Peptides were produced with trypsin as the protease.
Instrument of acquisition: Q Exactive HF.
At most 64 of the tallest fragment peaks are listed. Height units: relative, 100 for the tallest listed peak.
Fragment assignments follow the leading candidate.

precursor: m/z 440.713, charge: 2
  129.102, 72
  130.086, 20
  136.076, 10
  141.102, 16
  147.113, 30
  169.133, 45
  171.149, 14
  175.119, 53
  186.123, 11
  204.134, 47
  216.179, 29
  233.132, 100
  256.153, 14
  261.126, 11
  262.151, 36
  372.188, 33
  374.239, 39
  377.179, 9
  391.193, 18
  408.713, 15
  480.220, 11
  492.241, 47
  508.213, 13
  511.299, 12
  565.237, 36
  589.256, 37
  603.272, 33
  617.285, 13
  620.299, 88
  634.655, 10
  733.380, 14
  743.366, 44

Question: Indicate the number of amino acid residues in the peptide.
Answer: 7 residues in total.

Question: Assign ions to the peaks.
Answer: 175.119 -> y(1) +R; 262.151 -> y(2) +S; 391.193 -> y(3) +E; 492.241 -> y(4) +T; 620.299 -> y(5) +Q; 733.380 -> y(6) +I; 261.126 -> b(2) +M(+15.99)I; 603.272 -> y(5)-NH3; 233.132 -> a(2); 408.713 -> prec-CH4SO++

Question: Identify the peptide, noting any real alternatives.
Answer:
* M(+15.99)IQTESR - 0.99

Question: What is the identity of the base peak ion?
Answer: m/z 233.132 represents a(2), namely the first 2 residues (MI), charge 1+, minus CO.